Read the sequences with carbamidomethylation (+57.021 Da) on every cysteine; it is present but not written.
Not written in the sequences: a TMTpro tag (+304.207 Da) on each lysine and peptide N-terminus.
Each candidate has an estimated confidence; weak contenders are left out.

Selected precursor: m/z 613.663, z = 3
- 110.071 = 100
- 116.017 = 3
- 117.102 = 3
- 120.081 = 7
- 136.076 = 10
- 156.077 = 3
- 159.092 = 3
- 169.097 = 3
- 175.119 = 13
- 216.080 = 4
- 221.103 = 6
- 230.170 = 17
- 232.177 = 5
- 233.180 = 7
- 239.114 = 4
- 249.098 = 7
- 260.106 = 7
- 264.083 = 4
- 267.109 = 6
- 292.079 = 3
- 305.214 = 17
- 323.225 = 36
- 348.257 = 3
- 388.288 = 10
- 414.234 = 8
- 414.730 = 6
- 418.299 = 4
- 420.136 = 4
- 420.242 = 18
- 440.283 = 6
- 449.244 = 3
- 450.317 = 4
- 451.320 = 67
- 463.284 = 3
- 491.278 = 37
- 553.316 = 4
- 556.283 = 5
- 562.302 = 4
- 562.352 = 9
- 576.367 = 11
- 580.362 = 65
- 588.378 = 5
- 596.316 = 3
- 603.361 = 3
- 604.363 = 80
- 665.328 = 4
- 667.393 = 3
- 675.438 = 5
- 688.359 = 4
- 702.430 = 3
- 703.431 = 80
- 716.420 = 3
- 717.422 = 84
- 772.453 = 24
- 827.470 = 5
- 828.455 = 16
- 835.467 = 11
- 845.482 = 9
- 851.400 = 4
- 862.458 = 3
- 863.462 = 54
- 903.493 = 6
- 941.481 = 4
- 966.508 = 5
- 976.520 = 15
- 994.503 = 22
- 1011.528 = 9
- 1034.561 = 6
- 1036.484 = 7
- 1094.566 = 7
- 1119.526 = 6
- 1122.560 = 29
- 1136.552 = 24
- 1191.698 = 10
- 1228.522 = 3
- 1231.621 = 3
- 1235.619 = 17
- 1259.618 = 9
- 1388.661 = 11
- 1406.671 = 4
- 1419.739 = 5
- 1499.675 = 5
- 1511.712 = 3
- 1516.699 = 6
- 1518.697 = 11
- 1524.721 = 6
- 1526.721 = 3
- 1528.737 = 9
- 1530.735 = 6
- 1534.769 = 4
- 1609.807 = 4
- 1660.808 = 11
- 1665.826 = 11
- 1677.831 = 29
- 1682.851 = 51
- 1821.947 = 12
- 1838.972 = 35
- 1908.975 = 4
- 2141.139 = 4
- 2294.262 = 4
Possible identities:
  DAIVCMQHEK [99%]
Molecular formula: C66[13C]14H133N17[15N]4O23S2
Calculated monoisotopic mass: 1837.9676 Da
Explained intensity: 67%
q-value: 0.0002
Measured neutral mass: 1837.967 Da
Order not shown by the fragments: none
Peak annotations: 110.071 immonium H, 239.114 int HE-CO, 249.098 int HE-H2O, 260.106 int VC, 264.083 int CM-CO, 267.109 int HE, 292.079 int CM, 305.214 whole tag, 414.234 y4-H2O++, 414.730 y4-NH3++, 420.136 int CMQ, 420.242 b1, 451.320 y1, 463.284 a2, 491.278 b2, 562.352 y2-H2O, 576.367 a3, 580.362 y2, 604.363 b3, 675.438 a4, 703.431 b4, 717.422 y3, 827.470 y4-H2O, 828.455 y4-NH3, 835.467 a5, 845.482 y4, 863.462 b5, 966.508 a6, 976.520 y5, 994.503 b6, 1094.566 a7, 1119.526 y6-NH3, 1122.560 b7, 1136.552 y6, 1231.621 a8, 1235.619 y7, 1259.618 b8, 1388.661 b9, 1419.739 y9, 1838.972 parent

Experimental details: The sample analysed here came from Rattus norvegicus. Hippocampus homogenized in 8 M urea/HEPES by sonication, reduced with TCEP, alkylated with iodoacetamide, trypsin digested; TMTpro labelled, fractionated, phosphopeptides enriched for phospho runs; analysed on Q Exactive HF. Conditions of this sample: material: hippocampus; time: young adult (8 weeks old at start); tmt mix: ethanol gavage and water gavage rats; fraction: 24. The protein sample was treated with trypsin for digestion. MS used: Q Exactive HF.